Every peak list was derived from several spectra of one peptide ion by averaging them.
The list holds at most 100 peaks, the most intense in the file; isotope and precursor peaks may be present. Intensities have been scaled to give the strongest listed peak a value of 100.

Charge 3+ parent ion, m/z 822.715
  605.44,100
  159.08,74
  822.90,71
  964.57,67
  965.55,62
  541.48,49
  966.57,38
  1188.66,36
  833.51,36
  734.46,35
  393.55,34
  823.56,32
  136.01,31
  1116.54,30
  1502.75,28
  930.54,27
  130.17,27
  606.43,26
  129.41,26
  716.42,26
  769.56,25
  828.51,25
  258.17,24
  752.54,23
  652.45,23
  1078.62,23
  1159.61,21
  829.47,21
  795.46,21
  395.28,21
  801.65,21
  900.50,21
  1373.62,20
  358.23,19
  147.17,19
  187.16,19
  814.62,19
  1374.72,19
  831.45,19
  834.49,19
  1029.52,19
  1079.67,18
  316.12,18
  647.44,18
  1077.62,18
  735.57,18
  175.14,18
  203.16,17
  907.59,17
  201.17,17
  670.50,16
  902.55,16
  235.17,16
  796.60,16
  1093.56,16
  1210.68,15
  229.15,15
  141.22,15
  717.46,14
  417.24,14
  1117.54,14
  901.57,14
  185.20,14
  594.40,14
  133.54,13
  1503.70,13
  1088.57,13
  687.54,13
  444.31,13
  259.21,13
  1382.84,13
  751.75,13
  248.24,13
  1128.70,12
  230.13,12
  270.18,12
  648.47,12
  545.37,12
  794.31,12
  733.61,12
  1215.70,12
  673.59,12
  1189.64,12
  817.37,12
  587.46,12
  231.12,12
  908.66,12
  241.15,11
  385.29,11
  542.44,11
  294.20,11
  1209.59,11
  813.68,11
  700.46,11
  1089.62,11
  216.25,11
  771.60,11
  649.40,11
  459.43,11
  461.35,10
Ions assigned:
y1 +K 147.17
y2 +T 248.24
y3 +M[Oxidation] 395.28
y5 +PL 605.44
y6 +E 734.46
y7 +V 833.51
y8 +M 964.57
y9 +E 1093.56
b4 417.24
b7 +EER 831.45
b8 +V 930.54
b9 +W 1116.54
b10++ +A 594.40
b11 +W 1373.62
b11++ 687.54
b12 +E 1502.75
y1-NH3 130.17
y6-H2O 716.42
b3-H2O 270.18
a9 1088.57
y5 isotope 606.43
y6 isotope 735.57
y7 isotope 834.49
b9 isotope 1117.54
b11 isotope 1374.72
b12 isotope 1503.70
Possible sequences: {"GTEEEERVWAWEMVEPLM[Oxidation]TK": 0.99}
Calculated mass: 2465.1243 Da

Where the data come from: Organism: Zea mays. Method used for fragmentation: HCD. Fragment tolerance: 0.5 m/z.